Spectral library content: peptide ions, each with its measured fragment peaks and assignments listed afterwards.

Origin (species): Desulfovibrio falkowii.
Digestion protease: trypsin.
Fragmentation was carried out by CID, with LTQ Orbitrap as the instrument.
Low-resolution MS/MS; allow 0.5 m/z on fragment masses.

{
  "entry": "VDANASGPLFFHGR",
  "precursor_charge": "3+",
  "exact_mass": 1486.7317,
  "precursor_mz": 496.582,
  "mz_array": [755.48,748.37,711.87,701.28,700.65,695.18,670.84,663.44,658.78,651.90,637.97,637.19,632.13,622.56,604.95,594.24,591.83,579.17,551.55,544.91,538.38,537.33,535.96,532.52,516.81,514.68,509.16,504.07,498.92,488.00,487.02,484.83,481.18,479.13,478.19,477.41,475.07,474.08,470.77,466.01,460.64,458.05,456.10,451.24,450.15,428.57,421.64,414.76,413.64,409.14,408.30,406.81,402.56,397.28,377.44,375.47,374.00,370.72,365.13,356.35,337.58,313.36,227.37,214.95],
  "intensity_array": [0.10,0.18,0.18,0.21,0.15,0.68,0.19,0.21,0.20,0.11,0.66,1.00,0.15,0.13,0.20,0.11,0.13,0.11,0.15,0.18,0.14,0.14,0.10,0.19,0.43,0.41,0.62,0.15,0.12,0.14,0.30,0.97,0.30,0.25,0.49,0.28,0.12,0.15,0.10,0.57,0.24,0.11,0.14,0.25,0.39,0.11,0.14,0.22,0.18,0.23,0.21,0.12,0.27,0.10,0.16,0.12,0.14,0.29,0.11,0.12,0.17,0.25,0.14,0.63],
  "ann": ["","","","","","y13++","","y5","","","","y12++","","","","","","","","y10++","","","","","","","y9++","","","","b10++","","","","","","","","","y8++","","","","","","","","","","","","","","","","","","","","","","","","b2"]
}
Reliability: probable

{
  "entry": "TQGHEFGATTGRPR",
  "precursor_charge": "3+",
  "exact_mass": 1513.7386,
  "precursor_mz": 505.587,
  "mz_array": [771.75,713.70,707.80,705.54,699.94,694.41,693.48,692.59,675.77,670.36,653.48,644.63,643.65,634.26,626.15,615.83,615.02,586.32,547.38,546.38,541.96,540.74,537.88,528.55,499.52,497.95,497.29,496.36,494.70,493.63,492.63,491.53,490.72,489.36,488.45,487.84,485.45,483.96,482.70,481.93,479.92,478.35,475.51,474.17,472.93,472.30,471.59,469.94,466.26,461.58,454.04,449.22,443.04,430.43,429.36,417.77,414.25,408.54,392.63,273.03,230.14,229.27,217.61,195.04],
  "intensity_array": [0.02,0.02,0.03,0.02,0.02,0.03,0.05,0.03,0.02,0.02,0.02,0.10,1.00,0.04,0.03,0.02,0.07,0.02,0.03,0.10,0.04,0.03,0.02,0.04,0.05,0.04,0.10,0.08,0.06,0.11,0.02,0.06,0.04,0.07,0.28,0.22,0.04,0.03,0.04,0.09,0.09,0.03,0.04,0.03,0.02,0.04,0.02,0.04,0.06,0.04,0.03,0.03,0.02,0.02,0.22,0.05,0.39,0.03,0.03,0.02,0.03,0.02,0.03,0.02],
  "ann": ["","","","","","","","","","","","","y12++","","","","","y5","","y10++","","","","","","","","","","","","","","","","","","","","y9++","","","","","","","","","","","","","","","y12+++","","b8++","","","","b2","","",""]
}
Reliability: secure